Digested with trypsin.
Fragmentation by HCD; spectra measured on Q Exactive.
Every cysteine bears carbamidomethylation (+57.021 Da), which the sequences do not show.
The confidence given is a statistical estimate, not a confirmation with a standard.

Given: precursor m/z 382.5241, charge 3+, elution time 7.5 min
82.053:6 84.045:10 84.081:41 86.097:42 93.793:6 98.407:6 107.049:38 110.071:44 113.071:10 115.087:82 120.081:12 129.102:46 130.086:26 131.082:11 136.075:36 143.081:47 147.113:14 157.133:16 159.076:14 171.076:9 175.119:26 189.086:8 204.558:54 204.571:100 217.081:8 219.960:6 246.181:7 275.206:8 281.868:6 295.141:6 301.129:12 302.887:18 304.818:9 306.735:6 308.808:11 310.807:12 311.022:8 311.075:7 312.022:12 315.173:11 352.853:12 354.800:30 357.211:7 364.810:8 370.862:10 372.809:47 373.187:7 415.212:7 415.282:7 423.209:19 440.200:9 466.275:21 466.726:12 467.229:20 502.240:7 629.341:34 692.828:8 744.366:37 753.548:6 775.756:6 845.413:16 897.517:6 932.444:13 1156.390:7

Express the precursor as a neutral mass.
By the relation M = (m/z − 1.00728) × 3, M is 1144.550 Da.

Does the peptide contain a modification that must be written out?
No.

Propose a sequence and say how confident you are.
AAASTDYYKR, probability 0.99

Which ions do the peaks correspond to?
- 84.081: immonium K-NH3
- 115.087: a2
- 136.075: immonium Y
- 143.081: b2
- 175.119: y1
- 315.173: y4 2+
- 423.209: y6 2+
- 466.275: y3
- 466.726: y7 2+
- 502.240: y8 2+
- 629.341: y4
- 744.366: y5
- 845.413: y6
- 932.444: y7

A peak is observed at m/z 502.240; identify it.
The signal at m/z 502.240 corresponds to y8 2+, namely the last 8 residues (ASTDYYKR), charge 2+.

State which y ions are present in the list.
y1, y3, y4, y5, y6, y7 and y8.

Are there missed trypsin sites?
1, C-terminal to K9.

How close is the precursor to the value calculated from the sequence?
The computed m/z is 382.5244; the error is therefore -0.7 ppm.